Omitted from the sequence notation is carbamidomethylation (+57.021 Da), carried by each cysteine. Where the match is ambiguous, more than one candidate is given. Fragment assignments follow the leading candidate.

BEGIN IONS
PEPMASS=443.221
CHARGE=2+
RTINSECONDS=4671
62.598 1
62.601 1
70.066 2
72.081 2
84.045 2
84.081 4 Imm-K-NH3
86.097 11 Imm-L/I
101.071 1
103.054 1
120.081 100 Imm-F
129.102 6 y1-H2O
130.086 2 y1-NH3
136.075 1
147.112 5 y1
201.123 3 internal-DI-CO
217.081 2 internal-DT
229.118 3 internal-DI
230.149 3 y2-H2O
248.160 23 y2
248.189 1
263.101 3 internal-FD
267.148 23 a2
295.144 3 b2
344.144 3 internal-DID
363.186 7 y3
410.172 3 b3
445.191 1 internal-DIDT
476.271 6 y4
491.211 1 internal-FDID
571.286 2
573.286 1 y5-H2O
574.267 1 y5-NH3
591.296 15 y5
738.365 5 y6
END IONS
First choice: FFDIDTK
How sure: 0.99
Alternatives: n/a
Modifications: none
Theoretical neutral mass: 884.4280 Da
Share of listed intensity explained: 94%
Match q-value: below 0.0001
Protein: Polyamine aminopropyltransferase (speE, A0ABN3ZF21)
Organism: Bacillus atrophaeus
Observed mass: 884.427 Da
Order not fixed by the main ion series: none

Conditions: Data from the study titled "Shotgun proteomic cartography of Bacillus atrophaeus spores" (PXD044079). Taxon: Bacillus atrophaeus ATCC 9372. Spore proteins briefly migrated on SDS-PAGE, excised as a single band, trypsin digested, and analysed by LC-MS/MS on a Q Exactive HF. Sample conditions: strain: ATCC 9372; material: spores; extract: SDS-PAGE single band, trypsin digest. Digestion of the proteins employed trypsin. Source instrument: Q Exactive HF.